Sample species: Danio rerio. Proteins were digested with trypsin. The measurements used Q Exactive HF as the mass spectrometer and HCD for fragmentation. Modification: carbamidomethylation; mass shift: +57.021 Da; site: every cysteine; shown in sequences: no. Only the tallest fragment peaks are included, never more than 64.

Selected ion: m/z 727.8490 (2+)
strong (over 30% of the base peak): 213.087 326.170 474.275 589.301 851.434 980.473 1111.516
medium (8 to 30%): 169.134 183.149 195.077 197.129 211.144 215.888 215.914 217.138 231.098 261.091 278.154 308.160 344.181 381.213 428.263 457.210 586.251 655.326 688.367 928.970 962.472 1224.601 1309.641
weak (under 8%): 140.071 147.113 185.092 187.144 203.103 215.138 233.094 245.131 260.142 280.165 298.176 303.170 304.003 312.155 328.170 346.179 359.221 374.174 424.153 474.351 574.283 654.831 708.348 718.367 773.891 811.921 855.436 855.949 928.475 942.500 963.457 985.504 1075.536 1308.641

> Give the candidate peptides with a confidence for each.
{"ETIMEYVDPVMK": 0.99}

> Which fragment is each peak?
y1 at 147.113; y2 at 278.154; y4 at 474.275; y5 at 589.301; y6 at 688.367; y7 at 851.434; y8 at 980.473; y9 at 1111.516; y10 at 1224.601; b2 at 231.098; b3 at 344.181; y2-H2O at 260.142; y8-H2O at 962.472; y8-NH3 at 963.457; b2-H2O at 213.087; b3-H2O at 326.170; b4-H2O at 457.210; b5-H2O at 586.251; a2 at 203.103; internal PV-CO at 169.134; internal TI-CO at 187.144; internal PV at 197.129; internal TI at 215.138; internal IM-CO at 217.138; internal ME-CO at 233.094; internal IM at 245.131; internal ME at 261.091; internal VDP at 312.155; internal PVM at 328.170; internal TIM at 346.179; internal IME at 374.174; internal MEY at 424.153

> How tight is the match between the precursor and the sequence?
The theoretical m/z is 727.8489, which gives an error of +0.1 ppm.

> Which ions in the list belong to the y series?
y1, y2, y4, y5, y6, y7, y8, y9 and y10.